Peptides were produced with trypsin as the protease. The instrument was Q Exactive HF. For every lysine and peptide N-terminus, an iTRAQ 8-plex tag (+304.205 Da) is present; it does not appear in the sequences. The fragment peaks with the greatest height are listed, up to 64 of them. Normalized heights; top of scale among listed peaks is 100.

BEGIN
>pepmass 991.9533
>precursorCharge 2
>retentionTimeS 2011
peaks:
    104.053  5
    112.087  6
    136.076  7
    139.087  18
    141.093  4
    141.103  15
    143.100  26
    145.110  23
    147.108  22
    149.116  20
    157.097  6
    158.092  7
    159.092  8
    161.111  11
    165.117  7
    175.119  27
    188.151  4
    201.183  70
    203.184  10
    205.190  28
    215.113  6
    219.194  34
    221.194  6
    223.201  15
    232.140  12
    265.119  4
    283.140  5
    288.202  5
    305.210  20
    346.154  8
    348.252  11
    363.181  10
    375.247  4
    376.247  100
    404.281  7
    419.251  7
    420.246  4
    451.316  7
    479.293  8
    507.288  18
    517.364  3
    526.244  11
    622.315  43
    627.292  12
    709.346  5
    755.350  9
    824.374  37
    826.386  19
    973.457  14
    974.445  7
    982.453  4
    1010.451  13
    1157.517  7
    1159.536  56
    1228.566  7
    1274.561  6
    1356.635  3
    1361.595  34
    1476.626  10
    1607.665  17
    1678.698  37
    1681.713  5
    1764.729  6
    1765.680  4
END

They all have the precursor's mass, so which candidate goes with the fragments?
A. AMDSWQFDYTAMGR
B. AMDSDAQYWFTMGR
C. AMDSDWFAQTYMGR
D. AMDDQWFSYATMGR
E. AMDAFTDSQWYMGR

Answer: C, AMDSDWFAQTYMGR.

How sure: secure
Fragment ions: 104.053 immonium M, 112.087 immonium R-NH3, 136.076 immonium Y, 158.092 y1-NH3, 159.092 immonium W, 175.119 y1, 215.113 y2-NH3, 232.140 y2, 265.119 internal TY, 305.210 intact tag, 346.154 y3-NH3, 348.252 a1, 363.181 y3, 376.247 b1, 479.293 a2, 507.288 b2, 526.244 y4, 622.315 b3, 627.292 y5, 709.346 b4, 755.350 y6, 824.374 b5, 826.386 y7, 973.457 y8, 1010.451 b6, 1157.517 b7, 1159.536 y9, 1228.566 b8, 1274.561 y10, 1361.595 y11, 1476.626 y12, 1607.665 y13